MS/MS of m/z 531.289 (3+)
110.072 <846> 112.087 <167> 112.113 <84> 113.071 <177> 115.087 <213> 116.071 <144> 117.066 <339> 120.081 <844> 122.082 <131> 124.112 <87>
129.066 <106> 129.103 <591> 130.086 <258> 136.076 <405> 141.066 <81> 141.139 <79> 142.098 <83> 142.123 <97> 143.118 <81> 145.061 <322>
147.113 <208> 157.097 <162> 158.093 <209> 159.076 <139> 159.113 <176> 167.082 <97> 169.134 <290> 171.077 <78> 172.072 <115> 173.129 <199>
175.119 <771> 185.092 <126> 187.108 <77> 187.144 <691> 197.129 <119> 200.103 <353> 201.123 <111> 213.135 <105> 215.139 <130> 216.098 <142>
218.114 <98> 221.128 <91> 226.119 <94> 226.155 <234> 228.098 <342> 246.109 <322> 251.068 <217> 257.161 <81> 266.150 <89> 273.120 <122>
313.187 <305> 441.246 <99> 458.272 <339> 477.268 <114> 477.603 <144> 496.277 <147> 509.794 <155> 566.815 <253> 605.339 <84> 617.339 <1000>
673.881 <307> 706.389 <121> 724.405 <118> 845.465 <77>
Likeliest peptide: SGTLTNGVRTFPSVR
ID confidence: very high
PTMs: none
Formula: C68H114N22O22
Matched intensity: 62%
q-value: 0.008
Precursor neutral mass: 1590.845 Da
Identified fragments: 112.09 -> imm(R-NH3), 117.07 -> a2, 120.08 -> imm(F), 129.10 -> int(GV-CO), 141.07 -> int(GT-H2O), 145.06 -> b2, 157.10 -> int(GV), 158.09 -> y1-NH3, 159.08 -> int(GT), 159.11 -> int(SV-CO), 167.08 -> int(PS-H2O), 172.07 -> int(NG), 175.12 -> y1, 185.09 -> int(PS), 187.11 -> int(SV), 187.14 -> int(TL-CO), 197.13 -> int(TL-H2O), 215.14 -> int(TL), 216.10 -> int(TN), 218.11 -> a3, 221.13 -> y4-NH3++, 228.10 -> b3-H2O, 246.11 -> b3, 257.16 -> y2-NH3, 273.12 -> int(TNG), 441.25 -> y4-NH3, 458.27 -> y4, 509.79 -> y9++, 566.82 -> y10++, 605.34 -> y5, 617.34 -> y11++, 673.88 -> y12++, 706.39 -> y6, 724.41 -> y13++, 845.47 -> y7-NH3

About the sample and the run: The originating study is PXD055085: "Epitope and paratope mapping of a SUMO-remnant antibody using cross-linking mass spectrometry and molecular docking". Recorded for this sample: material: purified SUMO-remnant antibody; dose: 1 µg antibody; extract: LysC digest. Fragmentation technique: HCD.